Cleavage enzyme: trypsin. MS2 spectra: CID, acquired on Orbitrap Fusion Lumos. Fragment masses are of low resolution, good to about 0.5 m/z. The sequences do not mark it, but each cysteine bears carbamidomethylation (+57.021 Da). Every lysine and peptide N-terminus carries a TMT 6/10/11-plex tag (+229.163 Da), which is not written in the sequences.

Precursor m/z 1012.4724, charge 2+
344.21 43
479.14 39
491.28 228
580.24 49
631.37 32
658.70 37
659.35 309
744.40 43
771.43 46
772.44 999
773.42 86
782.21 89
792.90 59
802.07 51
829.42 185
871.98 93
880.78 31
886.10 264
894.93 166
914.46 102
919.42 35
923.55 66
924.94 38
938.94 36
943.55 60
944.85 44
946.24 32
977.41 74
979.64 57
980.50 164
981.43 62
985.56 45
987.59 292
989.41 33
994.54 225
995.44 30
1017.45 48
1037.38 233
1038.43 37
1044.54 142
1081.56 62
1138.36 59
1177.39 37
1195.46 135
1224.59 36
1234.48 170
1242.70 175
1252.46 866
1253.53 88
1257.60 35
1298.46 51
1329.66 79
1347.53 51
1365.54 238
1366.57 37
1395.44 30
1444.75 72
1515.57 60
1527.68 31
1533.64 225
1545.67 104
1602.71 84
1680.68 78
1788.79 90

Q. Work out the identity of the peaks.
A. 344.21 (b1); 479.14 (y4); 491.28 (b2); 580.24 (y5); 631.37 (a4); 659.35 (b4); 744.40 (a5); 772.44 (b5); 773.42 (b5 M+1); 782.21 (y7); 829.42 (b6); 980.50 (y9); 981.43 (y9 M+1); 987.59 (b8); 1037.38 (y10); 1038.43 (y10 M+1); 1044.54 (b9); 1138.36 (y11); 1177.39 (y12-18); 1195.46 (y12); 1224.59 (b11-18); 1234.48 (y13-18); 1242.70 (b11); 1252.46 (y13); 1253.53 (y13 M+1); 1329.66 (b12); 1347.53 (y14-18); 1365.54 (y14); 1366.57 (y14 M+1); 1444.75 (b13); 1515.57 (y16-18); 1527.68 (b14-18); 1533.64 (y16); 1545.67 (b14); 1602.71 (b15); 1680.68 (y17); 1788.79 (b16)

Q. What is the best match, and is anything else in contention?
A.
#1 NFPAIGGTGPTSDTGWGC [99%]

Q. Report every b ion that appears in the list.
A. b1, b2, b4, b5, b6, b8, b9, b11, b12, b13, b14, b15 and b16.